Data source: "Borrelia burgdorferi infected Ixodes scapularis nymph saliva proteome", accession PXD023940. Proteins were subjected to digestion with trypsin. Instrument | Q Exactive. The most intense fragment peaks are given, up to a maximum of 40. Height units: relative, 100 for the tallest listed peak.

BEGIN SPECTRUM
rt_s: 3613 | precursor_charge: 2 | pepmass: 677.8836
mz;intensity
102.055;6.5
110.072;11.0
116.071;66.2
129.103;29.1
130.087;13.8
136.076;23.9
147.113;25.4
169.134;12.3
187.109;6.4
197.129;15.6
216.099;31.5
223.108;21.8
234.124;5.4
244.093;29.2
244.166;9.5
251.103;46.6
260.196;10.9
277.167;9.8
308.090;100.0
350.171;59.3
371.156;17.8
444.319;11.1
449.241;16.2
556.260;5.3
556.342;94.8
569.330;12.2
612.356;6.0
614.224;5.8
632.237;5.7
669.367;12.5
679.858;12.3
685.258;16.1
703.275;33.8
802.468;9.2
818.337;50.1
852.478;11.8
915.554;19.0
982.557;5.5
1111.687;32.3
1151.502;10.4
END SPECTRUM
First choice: NEPVLKDDIALK (prob. 99%)
Mass error: +1.7 ppm
Bond coverage: 6 of 11
Stretches of unproven order: N1-E2, P3-V4, K6-D8, I9-A10
Peaks accounted for: 102.06 [imm. E], 129.10 [y(1)-H2O], 130.09 [y(1)-NH3], 147.11 [y(1)], 216.10 [a(2)], 244.09 [b(2)], 260.20 [y(2)], 444.32 [y(4)], 556.34 [y(10)^2], 669.37 [precursor-NH3^2], 802.47 [y(7)], 915.55 [y(8)]